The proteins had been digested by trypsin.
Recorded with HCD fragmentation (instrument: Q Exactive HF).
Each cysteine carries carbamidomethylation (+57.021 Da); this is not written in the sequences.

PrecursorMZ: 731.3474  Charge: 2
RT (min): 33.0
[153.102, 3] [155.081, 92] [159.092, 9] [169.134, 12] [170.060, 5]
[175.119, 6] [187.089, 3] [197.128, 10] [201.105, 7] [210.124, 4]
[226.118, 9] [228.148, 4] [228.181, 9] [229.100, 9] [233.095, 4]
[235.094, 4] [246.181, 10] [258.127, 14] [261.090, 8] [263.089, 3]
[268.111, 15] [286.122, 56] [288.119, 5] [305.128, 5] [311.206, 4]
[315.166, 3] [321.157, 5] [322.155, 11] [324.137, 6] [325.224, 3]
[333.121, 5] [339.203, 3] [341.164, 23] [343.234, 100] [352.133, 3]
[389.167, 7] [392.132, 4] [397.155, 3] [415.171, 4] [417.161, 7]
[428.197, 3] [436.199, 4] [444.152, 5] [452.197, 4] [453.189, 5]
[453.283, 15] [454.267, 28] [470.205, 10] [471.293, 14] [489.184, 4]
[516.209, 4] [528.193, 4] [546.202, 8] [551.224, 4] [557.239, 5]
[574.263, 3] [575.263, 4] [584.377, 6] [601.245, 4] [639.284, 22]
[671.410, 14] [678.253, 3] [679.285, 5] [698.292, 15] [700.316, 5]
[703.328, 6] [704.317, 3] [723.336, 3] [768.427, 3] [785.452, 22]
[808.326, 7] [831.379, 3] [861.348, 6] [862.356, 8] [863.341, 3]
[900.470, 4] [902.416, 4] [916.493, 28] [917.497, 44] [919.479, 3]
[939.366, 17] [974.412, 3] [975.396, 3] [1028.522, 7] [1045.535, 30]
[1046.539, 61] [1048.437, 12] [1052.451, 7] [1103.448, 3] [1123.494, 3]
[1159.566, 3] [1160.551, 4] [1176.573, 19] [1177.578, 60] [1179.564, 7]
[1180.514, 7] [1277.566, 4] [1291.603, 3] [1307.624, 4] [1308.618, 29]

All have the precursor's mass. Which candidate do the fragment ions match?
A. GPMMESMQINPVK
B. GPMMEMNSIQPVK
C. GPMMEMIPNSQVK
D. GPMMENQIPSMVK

B
Per candidate, the matched b and y ions number 10 for A, 14 for B, 10 for C and 9 for D.

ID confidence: secure
Marked peaks:
- b2, 155.081
- PV-28 internal, 169.134
- PV internal, 197.128
- PM-28 internal, 201.105
- QP internal, 226.118
- PM internal, 229.100
- ME-28 internal, 233.095
- MM-28 internal, 235.094
- y2, 246.181
- a3, 258.127
- ME internal, 261.090
- MM internal, 263.089
- b3-18, 268.111
- b3, 286.122
- NSI internal, 315.166
- y3-18, 325.224
- MNS internal, 333.121
- IQP internal, 339.203
- y3, 343.234
- a4, 389.167
- MME internal, 392.132
- b4, 417.161
- y4-18, 453.283
- y4-17, 454.267
- y4, 471.293
- PMME internal, 489.184
- b5-18, 528.193
- b5, 546.202
- y5, 584.377
- y6, 671.410
- y7-17, 768.427
- y7, 785.452
- y8, 916.493
- y9, 1045.535
- y10, 1176.573
- y11, 1307.624
Probable second peptide in the scan: VSPGAIMECATGDR [z=2] - y1 175.119, y6 679.285, y7 808.326, y8 939.366, y9 1052.451, y10 1123.494, y11 1180.514, y12 1277.566